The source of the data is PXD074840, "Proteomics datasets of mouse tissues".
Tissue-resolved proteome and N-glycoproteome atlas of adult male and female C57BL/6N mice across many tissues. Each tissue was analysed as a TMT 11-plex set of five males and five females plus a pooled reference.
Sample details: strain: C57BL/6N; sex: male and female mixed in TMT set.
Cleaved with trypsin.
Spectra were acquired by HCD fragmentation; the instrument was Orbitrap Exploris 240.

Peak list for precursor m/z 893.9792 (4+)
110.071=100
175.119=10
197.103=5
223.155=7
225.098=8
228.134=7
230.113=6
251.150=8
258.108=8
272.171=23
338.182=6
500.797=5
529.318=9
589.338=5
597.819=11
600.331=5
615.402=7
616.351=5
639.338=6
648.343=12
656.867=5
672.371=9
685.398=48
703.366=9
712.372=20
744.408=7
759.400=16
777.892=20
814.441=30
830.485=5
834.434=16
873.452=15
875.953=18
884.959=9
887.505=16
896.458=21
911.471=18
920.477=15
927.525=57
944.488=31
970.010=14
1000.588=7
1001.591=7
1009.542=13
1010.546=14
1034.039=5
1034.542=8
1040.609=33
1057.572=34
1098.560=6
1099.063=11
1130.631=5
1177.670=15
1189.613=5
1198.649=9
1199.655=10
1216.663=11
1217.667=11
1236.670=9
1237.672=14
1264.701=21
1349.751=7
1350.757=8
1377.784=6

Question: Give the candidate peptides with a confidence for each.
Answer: (tmt)-EGISQEALHTQMLTAVQEISHLIEPLASAAR - very strong

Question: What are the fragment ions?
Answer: 110.071 [immonium H], 175.119 [y1], 197.103 [SH-CO internal], 223.155 [LH-CO internal], 225.098 [SH internal], 228.134 [VQ internal], 230.113 [TQ internal], 251.150 [LH internal], 258.108 [QE internal], 338.182 [ISH internal], 529.318 [b3], 589.338 [y11(2+)], 597.819 [b9(2+)], 616.351 [b4], 639.338 [b10-H2O(2+)], 648.343 [b10(2+)], 685.398 [y7], 703.366 [b11-H2O(2+)], 712.372 [b11(2+)], 744.408 [b5], 777.892 [b12(2+)], 814.441 [y8], 834.434 [b13(2+)], 873.452 [b6], 875.953 [b14-H2O(2+)], 884.959 [b14(2+)], 911.471 [b15-H2O(2+)], 920.477 [b15(2+)], 927.525 [y9], 944.488 [b7], 970.010 [b16(2+)], 1034.039 [b17(2+)], 1034.542 [b17(2+) M+1], 1040.609 [y10], 1057.572 [b8], 1098.560 [b18(2+)], 1099.063 [b18(2+) M+1], 1177.670 [y11], 1189.613 [b20-H2O(2+)], 1264.701 [y12], 1377.784 [y13]
Probable second peptide in the scan: (tmt)-TLLEGSGLESIINIIHSSLAEPR (3+, m/z 893.50): 272.171 [y2], 672.371 [y6], 759.400 [y7], 830.485 [b6], 887.505 [b7], 896.458 [y8], 1000.588 [b8], 1009.542 [y9], 1216.663 [b10], 1236.670 [y11], 1349.751 [y12]